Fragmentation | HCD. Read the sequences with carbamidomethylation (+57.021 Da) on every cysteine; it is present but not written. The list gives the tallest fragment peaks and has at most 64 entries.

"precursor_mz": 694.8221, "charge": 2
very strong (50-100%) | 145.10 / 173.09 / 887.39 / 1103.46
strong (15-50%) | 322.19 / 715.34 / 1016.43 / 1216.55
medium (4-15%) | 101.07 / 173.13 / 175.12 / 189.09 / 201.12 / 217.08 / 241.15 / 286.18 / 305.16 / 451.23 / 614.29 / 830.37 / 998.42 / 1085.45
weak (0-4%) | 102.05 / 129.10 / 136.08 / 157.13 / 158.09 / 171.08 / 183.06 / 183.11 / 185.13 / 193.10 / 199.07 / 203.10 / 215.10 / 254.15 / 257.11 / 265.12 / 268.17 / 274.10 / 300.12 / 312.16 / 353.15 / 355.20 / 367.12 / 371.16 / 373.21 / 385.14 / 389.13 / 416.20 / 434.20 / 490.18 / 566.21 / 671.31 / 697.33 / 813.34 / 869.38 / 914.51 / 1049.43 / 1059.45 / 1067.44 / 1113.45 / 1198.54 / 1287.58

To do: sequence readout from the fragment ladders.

For the precursor at m/z 694.8221 in charge state 2+, the neutral mass is 1387.630 Da.

y series | from C-terminus | start H2O + H+ (19.018):
y1 175.12: +156.10 = R
y2 322.19: +147.07 = F
y3 451.23: +129.04 = E
y4 614.29: +163.06 = Y
y5 715.34: +101.05 = T
y6 830.37: +115.03 = D
y7 887.39: +57.02 = G
y8 1016.43: +129.04 = E
y9 1103.46: +87.03 = S
y10 1216.55: +113.09 = L/I
y11 1287.58: +71.03 = A
Going from the last y ion to the whole peptide (MH+): 101.06 = T

b ladder from the N-terminus, baseline proton = 1.007:
b2 173.09: +172.08 = a gap (could be A + T, in either order)
b3 286.18: +113.09 = L/I
b4 373.21: +87.03 = S
b 1067.44: +694.23 = an unresolved gap
From the end of the b ladder to the whole peptide (MH+, less water): 303.19 = a gap (could be F + R, in either order)

TALSEGDTYEFR matches; calculated mass 1387.626 Da. Note that the steps do not separate L from I.

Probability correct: 0.99
Explained peaks: {"immonium E": 102.05, "immonium Y": 136.08, "a2": 145.10, "internal AL-CO": 157.13, "y1-NH3": 158.09, "b2": 173.09, "internal LS-CO": 173.13, "y1": 175.12, "internal LS-H2O": 183.11, "internal AL": 185.13, "internal SE-CO": 189.09, "internal SE-H2O": 199.07, "internal LS": 201.12, "internal SE": 217.08, "internal TY": 265.12, "b3-H2O": 268.17, "internal SEG": 274.10, "b3": 286.18, "y2-NH3": 305.16, "y2": 322.19, "b4-H2O": 355.20, "b4": 373.21, "internal SEGD": 389.13, "y3-NH3": 434.20, "y3": 451.23, "y4": 614.29, "y5-H2O": 697.33, "y5": 715.34, "y6-NH3": 813.34, "y6": 830.37, "y7-H2O": 869.38, "y7": 887.39, "y8-H2O": 998.42, "y8": 1016.43, "b10": 1067.44, "y9-H2O": 1085.45, "y9": 1103.46, "y10-H2O": 1198.54, "y10": 1216.55, "y11": 1287.58}